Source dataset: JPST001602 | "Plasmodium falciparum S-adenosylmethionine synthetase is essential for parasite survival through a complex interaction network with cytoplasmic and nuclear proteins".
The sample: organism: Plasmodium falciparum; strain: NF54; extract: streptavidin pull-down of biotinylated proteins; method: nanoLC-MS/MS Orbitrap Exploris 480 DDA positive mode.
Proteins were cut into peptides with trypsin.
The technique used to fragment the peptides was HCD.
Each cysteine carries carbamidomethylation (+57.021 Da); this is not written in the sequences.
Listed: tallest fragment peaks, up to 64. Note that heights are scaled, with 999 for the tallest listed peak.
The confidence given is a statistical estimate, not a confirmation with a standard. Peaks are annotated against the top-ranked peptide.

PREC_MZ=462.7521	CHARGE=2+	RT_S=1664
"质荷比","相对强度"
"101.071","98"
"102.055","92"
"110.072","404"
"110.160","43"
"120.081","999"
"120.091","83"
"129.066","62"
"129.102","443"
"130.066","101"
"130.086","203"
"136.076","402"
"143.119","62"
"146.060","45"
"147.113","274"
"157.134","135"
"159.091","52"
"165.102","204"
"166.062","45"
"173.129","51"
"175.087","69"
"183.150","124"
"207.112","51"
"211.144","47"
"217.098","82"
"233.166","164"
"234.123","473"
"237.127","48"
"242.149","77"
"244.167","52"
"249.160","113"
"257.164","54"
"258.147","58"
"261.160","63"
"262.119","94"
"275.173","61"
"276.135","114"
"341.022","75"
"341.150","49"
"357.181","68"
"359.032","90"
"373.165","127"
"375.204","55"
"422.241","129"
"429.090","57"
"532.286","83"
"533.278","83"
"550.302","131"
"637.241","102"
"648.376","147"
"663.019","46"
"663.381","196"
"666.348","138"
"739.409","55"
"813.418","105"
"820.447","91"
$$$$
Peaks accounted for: 147.113 -> y1; 275.173 -> y2; 422.241 -> y3; 550.302 -> y4; 663.381 -> y5; 262.119 -> b2; 375.204 -> b3; 129.102 -> y1-H2O; 130.086 -> y1-NH3; 258.147 -> y2-NH3; 532.286 -> y4-H2O; 533.278 -> y4-NH3; 234.123 -> a2; 101.071 -> imm(Q); 120.081 -> imm(F)
Candidates, best first:
  NFLQFQK (confidence 0.99)
PTMs: none | Elemental formula: C44H65N11O11 | Measured neutral mass: 923.490 Da